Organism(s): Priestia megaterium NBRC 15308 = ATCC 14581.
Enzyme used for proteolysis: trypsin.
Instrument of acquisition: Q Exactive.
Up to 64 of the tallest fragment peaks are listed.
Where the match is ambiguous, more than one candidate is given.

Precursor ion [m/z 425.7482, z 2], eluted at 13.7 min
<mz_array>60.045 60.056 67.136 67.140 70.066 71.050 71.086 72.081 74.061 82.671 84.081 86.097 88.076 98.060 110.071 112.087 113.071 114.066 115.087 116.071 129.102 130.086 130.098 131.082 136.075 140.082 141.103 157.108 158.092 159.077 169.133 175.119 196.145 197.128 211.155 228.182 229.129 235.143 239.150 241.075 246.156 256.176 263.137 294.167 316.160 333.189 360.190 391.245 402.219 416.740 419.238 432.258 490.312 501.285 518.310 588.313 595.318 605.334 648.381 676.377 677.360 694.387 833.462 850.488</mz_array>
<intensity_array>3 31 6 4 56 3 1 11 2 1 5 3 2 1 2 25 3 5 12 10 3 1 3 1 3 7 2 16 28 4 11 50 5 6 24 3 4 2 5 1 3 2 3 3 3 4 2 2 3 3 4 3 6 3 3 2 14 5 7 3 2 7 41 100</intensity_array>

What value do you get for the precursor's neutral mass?
The neutral mass is 849.482 Da, from (m/z − 1.00728) × 2.

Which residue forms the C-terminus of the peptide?
Arginine [R].

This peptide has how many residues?
Peptide length = 7 residues.

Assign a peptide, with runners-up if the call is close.
- RVYVSAR [99%]

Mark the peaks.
[(60.05, "immonium S"), (72.08, "immonium V"), (112.09, "immonium R-NH3"), (136.08, "immonium Y"), (157.11, "y1-H2O"), (158.09, "y1-NH3"), (175.12, "y1"), (228.18, "a2"), (229.13, "y2-NH3"), (239.15, "b2-NH3"), (246.16, "y2"), (256.18, "b2"), (294.17, "b5-H2O(2+)"), (316.16, "y3-NH3"), (333.19, "y3"), (391.25, "a3"), (416.74, "precursor-H2O(2+)"), (419.24, "b3"), (432.26, "y4"), (490.31, "a4"), (501.29, "b4-NH3"), (518.31, "b4"), (588.31, "b5-NH3"), (595.32, "y5"), (605.33, "b5"), (648.38, "a6"), (676.38, "b6"), (677.36, "y6-NH3"), (694.39, "y6"), (850.49, "precursor")]

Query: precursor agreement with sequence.
Calculated m/z: 425.7483; error: -0.3 ppm.

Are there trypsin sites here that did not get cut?
Yes, 1; the enzyme did not cut after R1.

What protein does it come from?
Large ribosomal subunit protein bL28 (rpmB, A0A0B6ATW2), residues 46 to 52.